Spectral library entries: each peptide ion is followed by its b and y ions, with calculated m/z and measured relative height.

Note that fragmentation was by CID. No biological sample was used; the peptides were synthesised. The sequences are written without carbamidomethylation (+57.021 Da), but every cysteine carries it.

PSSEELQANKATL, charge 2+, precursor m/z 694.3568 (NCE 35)
-----
233.150[12] <y2>
272.124[2] <b3>
304.187[2] <y3>
373.214[2] <y7++>
401.167[12] <b4>
432.282[11] <y4>
494.277[5] <y9++>
530.209[21] <b5>
542.767[6] <b10++>
546.325[19] <y5>
578.286[65] <b11++>
602.314[9] <y11++>
617.362[32] <y6>
628.810[100] <b12++>
643.293[33] <b6>
745.420[19] <y7>
771.352[40] <b7>
842.389[26] <b8>
858.504[22] <y8>
956.432[15] <b9>
987.547[13] <y9>
1084.527[20] <b10>
1116.589[5] <y10>
1155.564[34] <b11>
1203.622[12] <y11>
1256.612[2] <b12>
1290.654[4] <y12>
-----

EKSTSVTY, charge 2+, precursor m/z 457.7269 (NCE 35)
-----
182.081[100] <y1>
223.616[2] <b4++>
258.145[11] <b2>
283.129[75] <y2>
345.177[2] <b3>
367.190[12] <b7++>
382.197[7] <y3>
393.206[13] <y7++>
446.225[6] <b4>
469.229[6] <y4>
533.257[2] <b5>
570.277[2] <y5>
632.325[10] <b6>
657.309[31] <y6>
733.373[39] <b7>
-----

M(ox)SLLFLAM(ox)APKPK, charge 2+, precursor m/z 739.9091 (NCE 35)
-----
235.075[11] <b2>
244.166[11] <y2>
348.159[33] <b3>
461.243[17] <b4>
469.313[42] <y4>
509.791[6] <y9++>
540.350[19] <y5>
566.333[11] <y10++>
608.311[22] <b5>
618.330[11] <b11++>
622.875[22] <y11++>
666.391[22] <y12++>
687.386[36] <y6>
721.395[100] <b6>
758.423[53] <y7>
792.432[8] <b7>
871.507[56] <y8>
939.468[8] <b8>
1010.505[17] <b9>
1018.575[78] <y9>
1131.659[39] <y10>
1235.653[17] <b11>
1244.744[6] <y11>
1331.776[3] <y12>
1332.705[6] <b12>
-----

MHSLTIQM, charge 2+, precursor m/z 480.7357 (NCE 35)
-----
150.058[23] <y1>
235.115[2] <b4++>
269.107[4] <b2>
278.117[27] <y2>
342.181[7] <b6++>
356.139[2] <b3>
391.201[8] <y3>
406.210[55] <b7++>
415.215[3] <y7++>
469.223[9] <b4>
492.249[3] <y4>
570.270[14] <b5>
683.354[61] <b6>
692.365[3] <y6>
811.413[100] <b7>
829.424[2] <y7>
-----

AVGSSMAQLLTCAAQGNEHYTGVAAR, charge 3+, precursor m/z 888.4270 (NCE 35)
-----
416.262[2] <y4>
437.730[2] <y8++>
473.283[2] <y5>
533.239[5] <b6>
559.273[5] <y10++>
574.331[5] <y6>
587.784[24] <y11++>
604.276[5] <b7>
651.813[7] <y12++>
687.331[19] <y13++>
722.850[21] <y14++>
732.334[10] <b8>
737.394[12] <y7>
802.865[62] <y15++>
845.419[21] <b9>
853.389[100] <y16++>
874.453[14] <y8>
909.931[83] <y17++>
958.503[17] <b10>
963.943[2] <b19++>
966.473[62] <y18++>
1030.503[62] <y19++>
1045.475[2] <b20++>
1059.550[7] <b11>
1066.021[95] <y20++>
1095.999[5] <b21++>
1117.538[7] <y10>
1124.510[7] <b22++>
1131.541[38] <y21++>
1175.057[50] <y22++>
1209.562[7] <b24++>
1218.573[14] <y23++>
1219.581[10] <b12>
1245.081[5] <b25++>
1247.084[76] <y24++>
1290.618[5] <b13>
1489.714[5] <b15>
-----

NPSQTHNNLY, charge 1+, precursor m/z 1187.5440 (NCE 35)
-----
528.241[1] <b5>
660.310[18] <y5>
665.300[13] <b6>
761.358[22] <y6>
779.343[19] <b7>
889.416[18] <y7>
893.386[21] <b8>
976.448[57] <y8>
1006.470[100] <b9>
1073.501[36] <y9>
-----

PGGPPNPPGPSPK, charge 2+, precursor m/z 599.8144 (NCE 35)
-----
212.103[5] <b3>
244.166[10] <y2>
309.156[10] <b4>
331.198[1] <y3>
340.192[2] <y7++>
406.208[4] <b5>
428.250[6] <y4>
445.740[4] <y9++>
485.272[11] <y5>
494.267[74] <y10++>
520.251[41] <b6>
522.777[23] <y11++>
551.288[10] <y12++>
582.325[57] <y6>
617.304[3] <b7>
679.377[100] <y7>
714.357[2] <b8>
771.378[5] <b9>
793.420[7] <y8>
868.431[1] <b10>
890.473[35] <y9>
955.463[10] <b11>
987.526[6] <y10>
1044.547[7] <y11>
1052.516[3] <b12>
1101.569[7] <y12>
-----

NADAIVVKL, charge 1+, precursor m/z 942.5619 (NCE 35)
-----
301.114[5] <b3>
359.265[9] <y3>
372.151[23] <b4>
458.334[22] <y4>
485.235[47] <b5>
571.418[8] <y5>
584.304[100] <b6>
642.455[36] <y6>
683.372[81] <b7>
757.482[10] <y7>
811.467[21] <b8>
828.519[6] <y8>
-----

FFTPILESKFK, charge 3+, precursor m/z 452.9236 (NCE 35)
-----
255.158[4] <y4++>
295.144[16] <b2>
376.221[3] <y6++>
396.192[4] <b3>
432.763[2] <y7++>
481.289[14] <y8++>
509.308[4] <y4>
532.295[100] <b9++>
605.829[18] <b10++>
606.329[5] <b5>
638.351[5] <y5>
751.435[2] <y6>
-----

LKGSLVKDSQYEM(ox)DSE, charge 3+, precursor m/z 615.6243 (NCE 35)
-----
235.092[2] <y2>
242.186[2] <b2>
350.119[2] <y3>
363.747[2] <b7++>
421.261[3] <b8++>
464.777[2] <b9++>
497.155[4] <y4>
499.324[3] <b5>
528.806[10] <b10++>
598.392[11] <b6>
626.197[2] <y5>
674.859[26] <b12++>
726.487[1] <b7>
748.377[25] <b13++>
789.261[5] <y6>
802.343[2] <y14++>
805.890[45] <b14++>
841.514[7] <b8>
849.406[100] <b15++>
-----

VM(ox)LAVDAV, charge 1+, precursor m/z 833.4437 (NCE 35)
-----
247.111[2] <b2>
360.195[6] <b3>
403.219[4] <y4>
431.232[21] <b4>
474.256[2] <y5>
530.301[34] <b5>
587.340[11] <y6>
645.328[30] <b6>
716.365[100] <b7>
734.375[3] <y7>
-----

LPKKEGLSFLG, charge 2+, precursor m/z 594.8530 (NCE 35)
-----
189.123[1] <y2>
211.144[3] <b2>
336.192[2] <y3>
339.239[6] <b3>
383.745[1] <b7++>
423.224[2] <y4>
425.737[1] <y8++>
427.261[4] <b8++>
467.334[2] <b4>
489.785[30] <y9++>
500.795[69] <b9++>
536.308[2] <y5>
538.311[89] <y10++>
557.337[100] <b10++>
653.398[3] <b6>
722.372[1] <y7>
766.482[13] <b7>
850.467[12] <y8>
853.514[7] <b8>
978.562[13] <y9>
1000.583[11] <b9>
1075.615[3] <y10>
-----

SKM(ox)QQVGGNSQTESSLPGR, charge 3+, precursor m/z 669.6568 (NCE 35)
-----
216.134[5] <b2>
232.140[2] <y2>
329.193[100] <y3>
363.170[1] <b3>
423.719[4] <y8++>
442.277[27] <y4>
473.724[6] <b9++>
487.749[3] <y9++>
491.228[7] <b4>
517.240[9] <b10++>
529.309[36] <y5>
531.265[8] <y10++>
581.269[29] <b11++>
588.286[2] <y11++>
616.341[84] <y6>
619.287[18] <b5>
631.793[16] <b12++>
645.308[39] <y13++>
694.842[18] <y14++>
696.315[29] <b13++>
718.355[45] <b6>
739.831[18] <b14++>
745.384[51] <y7>
758.871[5] <y15++>
775.377[16] <b7>
783.347[12] <b15++>
822.900[18] <y16++>
832.398[24] <b8>
839.889[44] <b16++>
846.432[62] <y8>
888.415[5] <b17++>
896.418[9] <y17++>
916.926[1] <b18++>
946.441[11] <b9>
974.490[8] <y9>
1033.473[5] <b10>
1061.522[4] <y10>
1161.532[4] <b11>
1262.579[1] <b12>
1289.608[1] <y13>
-----